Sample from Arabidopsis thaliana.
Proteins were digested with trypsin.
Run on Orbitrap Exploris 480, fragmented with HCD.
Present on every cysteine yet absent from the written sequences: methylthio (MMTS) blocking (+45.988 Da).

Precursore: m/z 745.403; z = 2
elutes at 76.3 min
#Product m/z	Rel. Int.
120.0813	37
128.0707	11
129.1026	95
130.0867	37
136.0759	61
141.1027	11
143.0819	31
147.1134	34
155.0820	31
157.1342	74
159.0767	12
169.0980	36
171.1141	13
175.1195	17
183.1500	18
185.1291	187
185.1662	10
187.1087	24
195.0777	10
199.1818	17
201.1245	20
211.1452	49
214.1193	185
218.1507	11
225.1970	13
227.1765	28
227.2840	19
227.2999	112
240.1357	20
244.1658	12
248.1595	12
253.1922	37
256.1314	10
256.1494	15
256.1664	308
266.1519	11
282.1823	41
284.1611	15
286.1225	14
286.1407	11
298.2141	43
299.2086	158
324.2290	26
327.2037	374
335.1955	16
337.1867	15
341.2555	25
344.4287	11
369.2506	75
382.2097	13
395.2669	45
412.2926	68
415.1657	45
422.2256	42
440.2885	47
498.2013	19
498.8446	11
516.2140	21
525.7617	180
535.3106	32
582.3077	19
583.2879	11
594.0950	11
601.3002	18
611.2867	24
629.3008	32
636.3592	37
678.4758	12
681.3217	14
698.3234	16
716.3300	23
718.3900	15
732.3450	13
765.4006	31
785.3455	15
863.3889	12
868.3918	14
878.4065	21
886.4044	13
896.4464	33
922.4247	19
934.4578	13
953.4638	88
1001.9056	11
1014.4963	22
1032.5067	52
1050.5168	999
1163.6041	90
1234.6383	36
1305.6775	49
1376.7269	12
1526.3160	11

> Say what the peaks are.
147.1134: y1 +K, 248.1595: y2 +T, 335.1955: y3 +S, 422.2256: y4 +S, 535.3106: y5 +L, 636.3592: y6 +T, 765.4006: y7 +E, 896.4464: y8 +M, 953.4638: y9 +G, 1050.5168: y10 +P, 525.7617: y10^2+, 1163.6041: y11 +L, 582.3077: y11^2+, 1234.6383: y12 +A, 1305.6775: y13 +A, 185.1291: b2 +IA, 256.1664: b3 +A, 327.2037: b4 +A, 440.2885: b5 +L, 129.1026: y1-18, 130.0867: y1-17, 1032.5067: y10-18, 157.1342: a2, 299.2086: a4, 412.2926: a5, 143.0819: int. AA, 155.0820: int. PG, 183.1500: int. LP-28, 201.1245: int. LS, 211.1452: int. LP, 214.1193: int. AAA, 282.1823: int. ALP, 286.1225: int. PGM, 415.1657: int. PGME, 516.2140: int. PGMET, 629.3008: int. PGMETL

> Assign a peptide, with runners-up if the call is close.
IAAALPGMETLSSTK, 0.99

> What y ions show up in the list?
y1, y2, y3, y4, y5, y6, y7, y8, y9, y10, y11, y12 and y13.

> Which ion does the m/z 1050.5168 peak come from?
The peak at m/z 1050.5168 belongs to y10, i.e. the last 10 residues (PGMETLSSTK), charge 1+.

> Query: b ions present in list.
b2, b3, b4 and b5.